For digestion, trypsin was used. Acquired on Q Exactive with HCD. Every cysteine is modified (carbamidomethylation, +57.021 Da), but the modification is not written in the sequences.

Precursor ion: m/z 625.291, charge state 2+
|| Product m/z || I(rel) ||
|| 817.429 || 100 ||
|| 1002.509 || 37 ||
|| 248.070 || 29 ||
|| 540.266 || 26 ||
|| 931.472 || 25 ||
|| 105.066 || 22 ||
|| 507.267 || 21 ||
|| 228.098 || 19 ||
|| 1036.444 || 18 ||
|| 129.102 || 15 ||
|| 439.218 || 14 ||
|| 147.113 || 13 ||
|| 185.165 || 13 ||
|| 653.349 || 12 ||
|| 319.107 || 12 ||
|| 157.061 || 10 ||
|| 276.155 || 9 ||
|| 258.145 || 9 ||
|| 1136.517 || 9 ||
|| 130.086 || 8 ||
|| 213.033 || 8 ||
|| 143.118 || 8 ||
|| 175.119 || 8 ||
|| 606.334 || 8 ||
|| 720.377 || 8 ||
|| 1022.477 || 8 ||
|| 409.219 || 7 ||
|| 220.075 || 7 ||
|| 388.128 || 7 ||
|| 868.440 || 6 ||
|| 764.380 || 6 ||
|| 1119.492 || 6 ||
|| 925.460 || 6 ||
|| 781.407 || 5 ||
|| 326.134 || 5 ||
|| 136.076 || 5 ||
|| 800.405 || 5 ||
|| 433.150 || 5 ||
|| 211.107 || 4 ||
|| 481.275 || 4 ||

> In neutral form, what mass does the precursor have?
A neutral mass of 1248.567 Da follows from (m/z − 1.00728) × 2.

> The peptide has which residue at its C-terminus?
Arginine, R.

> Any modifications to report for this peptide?
The answer is no.

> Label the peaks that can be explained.
- y_1, 175.119
- y_4, 507.267
- y_5, 606.334
- y_6, 720.377
- y_7, 817.429
- y_7(2+), 409.219
- y_8, 931.472
- y_9, 1002.509
- b_2, 248.070
- b_3, 319.107
- b_4, 433.150
- y_7-NH3, 800.405
- a_2, 220.075

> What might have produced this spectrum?
SCANPNVGFQR
Confidence in the match: very high, 99%

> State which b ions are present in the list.
b2, b3 and b4.

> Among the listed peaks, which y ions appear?
y1, y4, y5, y6, y7, y8 and y9.

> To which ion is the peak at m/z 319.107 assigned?
The ion at m/z 319.107 is b_3, corresponding to the first 3 residues (SCA), charge 1+.